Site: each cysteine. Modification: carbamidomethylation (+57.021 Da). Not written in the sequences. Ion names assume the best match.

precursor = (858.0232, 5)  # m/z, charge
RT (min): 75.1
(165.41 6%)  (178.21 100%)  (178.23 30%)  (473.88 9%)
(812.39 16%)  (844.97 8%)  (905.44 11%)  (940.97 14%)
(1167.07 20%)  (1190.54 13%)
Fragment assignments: 812.39 [y13++], 905.44 [y15++ +SV], 940.97 [y16++ +A]
Leading candidate: VILDYNTAHNK(gg)VALSECYTVASVAEMPQNYRPHPQR, toss-up
Precursor neutral mass: 4285.080 Da

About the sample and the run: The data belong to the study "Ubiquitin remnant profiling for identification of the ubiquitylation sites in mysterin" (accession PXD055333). Taxonomy: Homo sapiens. Recorded for this sample: strain: HEK293T; material: cells; genotype: mysterin RING finger and RZ finger mutant (H4014N/H4509A) overexpression; extract: K-ε-GG ubiquitin remnant peptide enrichment. The enzyme used for digestion was trypsin. Which instrument and fragmentation? Orbitrap Fusion Lumos and HCD.